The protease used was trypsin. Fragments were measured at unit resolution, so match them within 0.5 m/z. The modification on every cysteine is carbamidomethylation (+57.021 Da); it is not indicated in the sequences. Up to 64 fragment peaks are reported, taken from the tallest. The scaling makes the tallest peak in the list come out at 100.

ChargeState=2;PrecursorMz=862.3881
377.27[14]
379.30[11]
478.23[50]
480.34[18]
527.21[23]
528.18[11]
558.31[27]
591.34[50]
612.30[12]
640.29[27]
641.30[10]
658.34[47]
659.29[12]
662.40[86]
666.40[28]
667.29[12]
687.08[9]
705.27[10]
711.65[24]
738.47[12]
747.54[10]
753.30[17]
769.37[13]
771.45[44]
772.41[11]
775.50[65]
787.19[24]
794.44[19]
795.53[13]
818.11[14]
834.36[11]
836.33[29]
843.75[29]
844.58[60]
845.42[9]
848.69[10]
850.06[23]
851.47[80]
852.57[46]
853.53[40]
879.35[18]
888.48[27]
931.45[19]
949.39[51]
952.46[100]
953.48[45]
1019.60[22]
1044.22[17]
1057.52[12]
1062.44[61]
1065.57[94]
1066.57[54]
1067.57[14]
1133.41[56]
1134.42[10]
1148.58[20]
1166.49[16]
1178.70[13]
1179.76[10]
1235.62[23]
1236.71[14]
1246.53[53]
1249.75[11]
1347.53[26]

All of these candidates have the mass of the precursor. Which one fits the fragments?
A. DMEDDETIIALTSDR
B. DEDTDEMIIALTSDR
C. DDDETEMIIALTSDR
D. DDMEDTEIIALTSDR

Choice C (DDDETEMIIALTSDR). The b and y ion matches total 12 for A, 15 for B, 17 for C and 13 for D.

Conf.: near certain
Identified fragments: y3 = 377.27, y4 = 478.23, y5 = 591.34, y6 = 662.40, b6 = 705.27, y13^2 = 747.54, y7 = 775.50, b7 = 836.33, y8 = 888.48, b8 = 949.39, y9 = 1019.60, b9 = 1062.44, b10 = 1133.41, b10 M+1 = 1134.42, y10 = 1148.58, b11 = 1246.53, y11 = 1249.75, b12 = 1347.53